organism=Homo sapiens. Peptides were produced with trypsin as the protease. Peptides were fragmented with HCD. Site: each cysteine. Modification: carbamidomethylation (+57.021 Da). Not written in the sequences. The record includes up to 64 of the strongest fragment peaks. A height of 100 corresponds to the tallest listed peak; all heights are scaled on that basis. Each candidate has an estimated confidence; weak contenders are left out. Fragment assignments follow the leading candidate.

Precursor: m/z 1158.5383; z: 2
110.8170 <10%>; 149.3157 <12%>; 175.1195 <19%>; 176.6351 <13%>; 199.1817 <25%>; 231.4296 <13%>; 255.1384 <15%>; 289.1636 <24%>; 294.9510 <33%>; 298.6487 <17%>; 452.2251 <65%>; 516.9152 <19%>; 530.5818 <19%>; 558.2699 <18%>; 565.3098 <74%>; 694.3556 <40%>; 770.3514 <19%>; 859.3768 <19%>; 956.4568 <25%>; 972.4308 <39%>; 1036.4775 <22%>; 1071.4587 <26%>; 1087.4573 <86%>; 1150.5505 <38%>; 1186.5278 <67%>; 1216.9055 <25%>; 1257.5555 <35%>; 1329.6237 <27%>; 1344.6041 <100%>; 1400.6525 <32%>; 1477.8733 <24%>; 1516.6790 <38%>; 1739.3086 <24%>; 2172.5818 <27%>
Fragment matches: y_11 = 1344.6041 | y_8 = 1087.4573 | y_4 = 565.3098 | y_9 = 1186.5278 | y_3 = 452.2251 | y_5 = 694.3556 | y_7 = 972.4308 | y_13 = 1516.6790 | y_10 = 1257.5555 | a_2 = 199.1817 | y_2 = 289.1636 | y_1 = 175.1195
Suggested sequence: LLSNGWETASAVDM[Oxidation]MELYNR [0.55]; LLSNGWETASAVDMM[Oxidation]ELYNR [0.45]
Positional isomers that this scan does not fully resolve.
Neutral mass: 2315.062 Da